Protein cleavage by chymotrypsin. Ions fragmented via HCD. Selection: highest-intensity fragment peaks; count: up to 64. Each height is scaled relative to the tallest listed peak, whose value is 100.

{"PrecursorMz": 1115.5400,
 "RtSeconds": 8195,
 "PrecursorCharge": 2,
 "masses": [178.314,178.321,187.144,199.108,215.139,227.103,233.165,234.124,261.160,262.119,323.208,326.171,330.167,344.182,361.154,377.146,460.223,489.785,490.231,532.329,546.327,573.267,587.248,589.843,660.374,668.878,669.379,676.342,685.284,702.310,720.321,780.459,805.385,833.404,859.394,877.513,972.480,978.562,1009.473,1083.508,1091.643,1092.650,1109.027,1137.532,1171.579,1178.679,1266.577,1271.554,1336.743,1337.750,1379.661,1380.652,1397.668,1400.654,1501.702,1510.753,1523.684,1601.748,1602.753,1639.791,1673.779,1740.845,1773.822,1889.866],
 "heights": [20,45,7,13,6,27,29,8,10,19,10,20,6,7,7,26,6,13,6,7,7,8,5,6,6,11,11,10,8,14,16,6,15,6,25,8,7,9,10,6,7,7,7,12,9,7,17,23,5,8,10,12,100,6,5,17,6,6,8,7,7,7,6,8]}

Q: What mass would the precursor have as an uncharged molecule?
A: That works out to 2229.065 Da: (m/z − 1.00728) × 2.

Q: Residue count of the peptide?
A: It has 19 residues.

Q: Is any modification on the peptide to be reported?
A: Yes, the peptide bears deamidation on N3.

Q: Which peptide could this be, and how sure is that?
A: NFN(deam)LTEIPEAQIHEGFQEL (prob. 0.95)

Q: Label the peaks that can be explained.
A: 1397.668 (y12); 377.146 (b3); 859.394 (y7); 326.171 (internal LTE-H2O); 262.119 (b2); 1510.753 (y13); 720.321 (b6); 702.310 (b6-H2O); 1380.652 (y12-NH3); 1379.661 (y12-H2O); 676.342 (internal PEAQIH); 1171.579 (y10); 573.267 (b5-H2O); 234.124 (a2); 1740.845 (y15); 972.480 (y8); 1639.791 (y14); 344.182 (internal LTE); 490.231 (b4); 833.404 (b7); 330.167 (internal N(deam)LT); 1083.508 (y9-NH3)

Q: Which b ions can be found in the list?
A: b2, b3, b4, b6 and b7.

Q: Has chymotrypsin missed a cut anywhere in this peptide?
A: 3 missed, following F2, L4 and F16.

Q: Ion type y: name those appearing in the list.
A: y7, y8, y10, y12, y13, y14 and y15.